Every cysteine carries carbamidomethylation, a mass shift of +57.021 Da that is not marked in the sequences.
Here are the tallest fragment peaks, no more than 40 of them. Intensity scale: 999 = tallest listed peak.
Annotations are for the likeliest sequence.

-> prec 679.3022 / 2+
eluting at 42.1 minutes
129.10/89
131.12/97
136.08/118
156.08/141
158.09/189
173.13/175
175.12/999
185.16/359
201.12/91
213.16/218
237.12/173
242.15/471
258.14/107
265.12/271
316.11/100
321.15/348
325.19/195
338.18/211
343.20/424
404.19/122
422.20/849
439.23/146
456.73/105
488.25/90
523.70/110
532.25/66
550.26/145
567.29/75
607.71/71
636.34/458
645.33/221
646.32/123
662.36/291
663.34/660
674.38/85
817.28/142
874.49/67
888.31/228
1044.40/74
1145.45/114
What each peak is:
y1	156.08
y2	316.11
y7	817.28
y8	888.31
y10	1044.40
y11	1145.45
b2	213.16
a2	185.16
Hits:
- VLTGVAGEDAECH 90%
PTMs: only the fixed ones | Molecular formula: C55H88N16O22S | Calculated mass: 1356.5980 Da | Precursor error: -6.0 ppm | Cleavages seen: 6 of 12 | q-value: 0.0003 | From protein: Importin-7 (IPO7, O95373) | Position in protein: 725-737 | Taxon: Homo sapiens | Cleavage: one end was not made by the enzyme | Order taken from the database: V1-L2, G4-V5, G7-E11

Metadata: Species: Homo sapiens. Sample details: strain: hTERT ipn02.3 2lambda Schwann cell line; material: cultured Schwann cells; genotype: NF2 knockout; clone: NF2 knockout clone 3; medium: DMEM with 10% fetal bovine serum; extract: multiplexed kinase inhibitor bead (MIB) enrichment. Digestion of the proteins employed trypsin. Precursors were fragmented using HCD; instrument: Q Exactive HF.